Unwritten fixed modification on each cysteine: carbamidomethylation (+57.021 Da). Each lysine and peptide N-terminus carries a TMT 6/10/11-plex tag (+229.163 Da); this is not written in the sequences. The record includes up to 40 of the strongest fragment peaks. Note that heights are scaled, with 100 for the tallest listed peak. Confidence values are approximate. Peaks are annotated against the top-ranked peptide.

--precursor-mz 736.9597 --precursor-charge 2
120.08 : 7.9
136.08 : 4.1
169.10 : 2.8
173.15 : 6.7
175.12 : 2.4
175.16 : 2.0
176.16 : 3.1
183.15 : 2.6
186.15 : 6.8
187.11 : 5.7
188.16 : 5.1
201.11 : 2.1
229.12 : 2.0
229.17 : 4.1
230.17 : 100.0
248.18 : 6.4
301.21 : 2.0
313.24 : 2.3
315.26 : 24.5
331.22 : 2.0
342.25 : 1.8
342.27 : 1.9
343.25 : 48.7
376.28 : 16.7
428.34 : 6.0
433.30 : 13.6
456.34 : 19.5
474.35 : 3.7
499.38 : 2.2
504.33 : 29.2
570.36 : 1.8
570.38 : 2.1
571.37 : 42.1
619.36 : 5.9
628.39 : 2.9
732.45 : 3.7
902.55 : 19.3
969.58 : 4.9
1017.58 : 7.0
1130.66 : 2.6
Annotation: 230.17 tag ion, 343.25 b1, 571.37 b3, 504.33 y3, 315.26 a1, 456.34 b2, 902.55 y7, 376.28 y1, 433.30 y2, 1017.58 y8, 428.34 a2, 619.36 y4, 969.58 b7, 732.45 y5, 628.39 b4, 1130.66 y9, 229.12 int(IN[Deamidated])
Shortlist: {"LIN[Deamidated]GILDAGK": "99%"}
PTMs: deamidation on N3
Molecular formula: C61[13C]8H119N13[15N]2O19
Theoretical neutral mass: 1471.9016 Da
Mass error: +2.2 ppm
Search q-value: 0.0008
Precursor neutral mass: 1471.905 Da

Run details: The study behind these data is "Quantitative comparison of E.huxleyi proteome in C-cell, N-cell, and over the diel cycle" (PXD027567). The sample is from Emiliania huxleyi. The proteins had been digested by trypsin. Instrument: Q Exactive HF; fragmentation: HCD.